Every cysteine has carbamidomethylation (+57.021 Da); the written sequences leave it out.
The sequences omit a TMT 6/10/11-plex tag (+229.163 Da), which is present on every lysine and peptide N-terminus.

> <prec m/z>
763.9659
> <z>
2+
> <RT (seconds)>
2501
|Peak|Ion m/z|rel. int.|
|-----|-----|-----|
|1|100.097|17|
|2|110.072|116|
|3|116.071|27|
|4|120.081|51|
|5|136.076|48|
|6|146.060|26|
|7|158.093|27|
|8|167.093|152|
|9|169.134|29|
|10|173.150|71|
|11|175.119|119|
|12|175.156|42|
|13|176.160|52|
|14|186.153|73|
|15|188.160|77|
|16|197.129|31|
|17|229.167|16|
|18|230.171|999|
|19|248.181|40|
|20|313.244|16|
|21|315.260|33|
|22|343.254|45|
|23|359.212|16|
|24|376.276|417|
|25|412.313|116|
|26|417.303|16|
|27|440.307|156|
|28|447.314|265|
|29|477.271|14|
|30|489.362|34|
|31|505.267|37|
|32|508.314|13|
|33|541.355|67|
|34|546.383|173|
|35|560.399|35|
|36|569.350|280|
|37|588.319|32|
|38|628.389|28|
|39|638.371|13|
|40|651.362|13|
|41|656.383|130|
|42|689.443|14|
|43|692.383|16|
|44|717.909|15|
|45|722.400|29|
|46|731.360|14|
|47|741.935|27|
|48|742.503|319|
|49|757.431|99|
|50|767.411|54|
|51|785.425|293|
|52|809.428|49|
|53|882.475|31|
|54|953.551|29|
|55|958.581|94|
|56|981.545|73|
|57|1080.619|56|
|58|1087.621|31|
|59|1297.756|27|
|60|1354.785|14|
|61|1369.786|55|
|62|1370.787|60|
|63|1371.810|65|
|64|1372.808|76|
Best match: PLESEPVVAK 0.99
Mods: only the fixed ones
Chemical formula: C64[13C]8H121N13[15N]2O20
Monoisotopic mass: 1525.9121 Da
Backbone bonds with an ion: 8 of 9
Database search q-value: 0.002
Organism: Mus musculus
Measured neutral mass: 1525.917 Da
Order not shown by the fragments: P1-L2
Fragment assignments: 169.13: int(PV-28); 197.13: int(PV); 230.17: intact tag; 376.28: y1; 412.31: a2; 440.31: b2; 447.31: y2; 541.36: a3; 546.38: y3; 569.35: b3; 628.39: a4; 638.37: b4-18; 656.38: b4; 742.50: y5; 757.43: a5; 767.41: b5-18; 785.43: b5; 882.48: b6; 953.55: a7; 958.58: y7; 981.55: b7; 1080.62: b8; 1087.62: y8

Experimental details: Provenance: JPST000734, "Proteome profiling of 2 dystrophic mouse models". The material is from Mus musculus. Sample details: strain: C57BL/6 background; material: tibialis anterior muscle; health: mixed: healthy and Duchenne muscular dystrophy models; time: 16 weeks of age; multiplexed genotypes: wild type, mdx, mdx52 (3 mice each); fraction: IEF fraction 53. Enzymatic digestion was performed using trypsin. The spectra come from Q Exactive, and fragmentation was by HCD.